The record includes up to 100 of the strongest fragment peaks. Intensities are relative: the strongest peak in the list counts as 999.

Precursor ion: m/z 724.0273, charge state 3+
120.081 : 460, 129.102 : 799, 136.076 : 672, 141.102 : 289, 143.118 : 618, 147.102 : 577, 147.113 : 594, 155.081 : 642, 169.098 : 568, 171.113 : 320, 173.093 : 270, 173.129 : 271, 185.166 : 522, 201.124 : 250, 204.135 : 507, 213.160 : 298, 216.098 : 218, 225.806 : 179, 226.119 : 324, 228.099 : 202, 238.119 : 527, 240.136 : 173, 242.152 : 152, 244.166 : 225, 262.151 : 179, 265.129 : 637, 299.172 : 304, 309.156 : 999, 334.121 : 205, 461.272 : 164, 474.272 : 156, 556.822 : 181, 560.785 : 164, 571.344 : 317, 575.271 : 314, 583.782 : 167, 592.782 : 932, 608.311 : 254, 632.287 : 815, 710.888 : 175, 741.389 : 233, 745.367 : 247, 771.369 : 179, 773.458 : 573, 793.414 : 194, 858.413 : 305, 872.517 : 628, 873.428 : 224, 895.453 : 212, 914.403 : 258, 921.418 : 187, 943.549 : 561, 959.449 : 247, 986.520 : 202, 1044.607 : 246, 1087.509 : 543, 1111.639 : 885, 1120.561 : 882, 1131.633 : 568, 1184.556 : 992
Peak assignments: y1 = 147.113, y2 = 204.135, y5 = 461.272, y6 = 608.311, y7 = 771.369, y9 = 959.449, y11 = 1087.509, y12 = 1184.556, y12(2+) = 592.782, b2 = 171.113, b3 = 299.172, b5 = 632.287, b6 = 745.367, b7 = 873.428, b8 = 986.520, y1-H2O = 129.102, y9-CH4SO = 895.453, y12-CH4SO = 1120.561, y12-CH4SO(2+) = 560.785, y12-H2O(2+) = 583.782, a2 = 143.118, int(PGA) = 226.119, immonium Y = 136.076
Leading candidate: VAQWM[Oxidation]LQIPGATSYM[Oxidation]GSIGK, 0.99
Share of listed intensity explained: 43%
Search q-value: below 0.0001
Source protein: Adenosine kinase (A0A3Q7IN91)
Taxon: Solanum lycopersicum
Order not fixed by the main ion series: V1-A2, W4-M5, G10-A11, T12-S13, G16-I18

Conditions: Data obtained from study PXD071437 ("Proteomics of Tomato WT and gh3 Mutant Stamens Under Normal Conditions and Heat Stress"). Organism: Solanum lycopersicum. Experimental condition: strain: Micro-Tom; material: stamens from 10 mm floral buds. The protein sample was treated with trypsin for digestion. Recorded on Q Exactive.